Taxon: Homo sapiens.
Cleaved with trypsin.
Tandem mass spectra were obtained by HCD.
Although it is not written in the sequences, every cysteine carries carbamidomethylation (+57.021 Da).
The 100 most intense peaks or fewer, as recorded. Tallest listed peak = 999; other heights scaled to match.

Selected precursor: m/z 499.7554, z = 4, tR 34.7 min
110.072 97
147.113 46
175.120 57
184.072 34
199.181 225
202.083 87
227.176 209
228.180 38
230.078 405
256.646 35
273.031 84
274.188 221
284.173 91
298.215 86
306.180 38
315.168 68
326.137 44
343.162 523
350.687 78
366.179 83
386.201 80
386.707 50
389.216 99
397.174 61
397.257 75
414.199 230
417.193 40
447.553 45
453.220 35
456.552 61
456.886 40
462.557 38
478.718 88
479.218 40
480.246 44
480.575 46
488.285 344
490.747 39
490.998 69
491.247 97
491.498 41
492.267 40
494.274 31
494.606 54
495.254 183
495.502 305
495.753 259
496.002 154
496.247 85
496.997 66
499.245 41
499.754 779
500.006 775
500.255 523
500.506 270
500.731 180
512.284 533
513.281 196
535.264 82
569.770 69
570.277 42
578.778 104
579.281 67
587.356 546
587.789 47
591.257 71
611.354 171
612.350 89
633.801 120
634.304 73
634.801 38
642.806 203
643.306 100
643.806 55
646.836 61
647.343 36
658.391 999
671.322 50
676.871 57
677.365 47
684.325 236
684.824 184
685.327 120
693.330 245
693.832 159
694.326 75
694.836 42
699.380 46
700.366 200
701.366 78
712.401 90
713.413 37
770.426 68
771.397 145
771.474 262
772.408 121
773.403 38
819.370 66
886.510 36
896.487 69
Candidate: RMESSIN(+0.98)HISQTVDIHK (very high)
Elemental formula: C83H138N26O29S
Calculated mass: 1994.9844 Da
Precursor mass error: +4.1 ppm
Matched intensity: 48%
Order taken from the database: R1-E3
Fragment annotation:
- 147.11: y1
- 284.17: y2
- 397.26: y3
- 512.28: y4
- 256.65: y4^2
- 611.35: y5
- 306.18: y5^2
- 712.40: y6
- 646.84: y11^2
- 417.19: b3
- 591.26: b5
- 819.37: b7
- 478.72: b8^2
- 535.26: b9^2
- 578.78: b10^2
- 642.81: b11^2
- 693.33: b12^2
- 462.56: b12^3
- 494.27: y4-H2O
- 569.77: b10-H2O^2
- 633.80: b11-H2O^2
- 684.33: b12-H2O^2
- 495.25: precursor-H2O^4
- 495.50: precursor-NH3^4
- 499.75: precursor^4
- 366.18: int IN(+0.98)H
- 110.07: immonium H
- 479.22: b8^2 isotope
- 495.75: precursor-NH3^4 isotope
- 496.00: precursor-NH3^4 2nd isotope
- 500.01: precursor^4 isotope
- 500.26: precursor^4 2nd isotope
- 500.51: precursor^4 3rd isotope
- 579.28: b10^2 isotope
- 634.30: b11-H2O^2 isotope
- 634.80: b11-H2O^2 2nd isotope
- 643.31: b11^2 isotope
- 643.81: b11^2 2nd isotope
- 647.34: y11^2 isotope
- 684.82: b12-H2O^2 isotope
- 685.33: b12-H2O^2 2nd isotope
- 693.83: b12^2 isotope